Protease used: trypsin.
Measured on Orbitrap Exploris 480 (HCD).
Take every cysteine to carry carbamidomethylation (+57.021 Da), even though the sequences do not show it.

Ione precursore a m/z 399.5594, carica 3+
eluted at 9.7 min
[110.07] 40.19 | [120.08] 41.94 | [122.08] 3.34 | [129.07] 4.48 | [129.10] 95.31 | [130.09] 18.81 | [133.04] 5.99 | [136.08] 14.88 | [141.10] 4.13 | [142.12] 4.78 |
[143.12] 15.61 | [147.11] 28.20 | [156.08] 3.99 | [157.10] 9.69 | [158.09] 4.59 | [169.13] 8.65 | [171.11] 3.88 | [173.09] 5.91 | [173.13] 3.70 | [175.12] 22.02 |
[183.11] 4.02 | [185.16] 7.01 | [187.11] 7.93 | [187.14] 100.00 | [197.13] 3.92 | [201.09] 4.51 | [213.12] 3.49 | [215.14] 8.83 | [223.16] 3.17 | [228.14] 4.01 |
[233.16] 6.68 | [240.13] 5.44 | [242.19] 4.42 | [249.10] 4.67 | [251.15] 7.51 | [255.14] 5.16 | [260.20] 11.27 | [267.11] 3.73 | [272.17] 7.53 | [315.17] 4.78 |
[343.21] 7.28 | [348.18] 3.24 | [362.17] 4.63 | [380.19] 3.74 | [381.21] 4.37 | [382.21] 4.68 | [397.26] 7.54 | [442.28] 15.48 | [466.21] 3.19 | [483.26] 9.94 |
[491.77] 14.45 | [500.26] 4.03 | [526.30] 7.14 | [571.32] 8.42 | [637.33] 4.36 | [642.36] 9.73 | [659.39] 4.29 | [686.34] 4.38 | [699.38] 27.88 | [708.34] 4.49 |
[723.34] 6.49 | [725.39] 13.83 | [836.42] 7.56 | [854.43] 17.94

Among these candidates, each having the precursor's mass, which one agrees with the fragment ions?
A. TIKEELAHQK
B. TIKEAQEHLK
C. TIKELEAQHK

Candidate B, TIKEAQEHLK.

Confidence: 99%
Peak identities: 187.14 is a2; 129.10 is y1-H2O; 110.07 is H immonium; 147.11 is y1; 130.09 is y1-NH3; 854.43 is y7; 491.77 is y8++; 725.39 is y6; 260.20 is y2; 483.26 is y8-NH3++; 215.14 is b2; 836.42 is y7-H2O; 397.26 is y3; 251.15 is int(HL); 526.30 is y4; 173.09 is int(EA-CO); 201.09 is int(EA); 242.19 is y2-H2O; 637.33 is y5-NH3; 197.13 is b2-H2O; 380.19 is int(EHL); 223.16 is int(HL-CO)